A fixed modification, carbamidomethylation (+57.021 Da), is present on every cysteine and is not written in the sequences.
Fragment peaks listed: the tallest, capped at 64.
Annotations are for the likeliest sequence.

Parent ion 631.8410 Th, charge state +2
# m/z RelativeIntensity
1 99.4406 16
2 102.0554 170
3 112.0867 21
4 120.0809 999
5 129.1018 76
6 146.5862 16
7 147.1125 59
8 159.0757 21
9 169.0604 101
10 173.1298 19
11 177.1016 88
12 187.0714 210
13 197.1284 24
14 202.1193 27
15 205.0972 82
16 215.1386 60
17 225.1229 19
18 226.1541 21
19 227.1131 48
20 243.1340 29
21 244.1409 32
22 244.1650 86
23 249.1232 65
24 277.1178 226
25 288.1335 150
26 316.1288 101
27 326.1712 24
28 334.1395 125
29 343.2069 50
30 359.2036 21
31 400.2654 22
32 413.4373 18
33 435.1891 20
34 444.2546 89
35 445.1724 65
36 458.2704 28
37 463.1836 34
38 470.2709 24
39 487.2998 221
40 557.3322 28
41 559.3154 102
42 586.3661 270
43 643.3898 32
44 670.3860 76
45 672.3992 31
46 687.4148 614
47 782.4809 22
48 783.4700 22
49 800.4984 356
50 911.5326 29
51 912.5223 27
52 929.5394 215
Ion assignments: y1 +K (147.1125), y2 +P (244.1650), y3 +R (400.2654), y4 +S (487.2998), y5 +V (586.3661), y6 +T (687.4148), y7 +L (800.4984), y8 +E (929.5394), b2 +EG (187.0714), b3 +F (334.1395), b4 +E (463.1836), y1-H2O (129.1018), y2-H2O (226.1541), y4-NH3 (470.2709), y6-NH3 (670.3860), y7-H2O (782.4809), y7-NH3 (783.4700), y8-H2O (911.5326), y8-NH3 (912.5223), b2-H2O (169.0604), b3-H2O (316.1288), b4-H2O (445.1724), a1 (102.0554), a2 (159.0757), a4 (435.1891), internal GF-CO (177.1016), internal LT-H2O (197.1284), internal GF (205.0972), internal LT (215.1386), internal EL-H2O (225.1229), internal EL (243.1340), internal SR (244.1409), internal FE-CO (249.1232), internal FE (277.1178), internal VSR (343.2069), internal TVSR (444.2546), imm R-NH3 (112.0867), imm F (120.0809)
First choice: EGFELTVSRPK, confident
Formula: C56H91N15O18
Calculated monoisotopic mass: 1261.6667 Da
Error: +0.6 ppm
Bonds covered: 9 of 10
Observed mass: 1261.667 Da
Order taken from the database: E1-G2

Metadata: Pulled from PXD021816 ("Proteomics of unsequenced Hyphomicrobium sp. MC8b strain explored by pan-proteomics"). Sample source (organism): Hyphomicrobium sp. MC8b. The sample: strain: MC8b; material: cells; medium: mineral minimal medium; time: exponential phase; genome: PRJEB40967. Digestion protease: trypsin. Instrument = Q Exactive HF.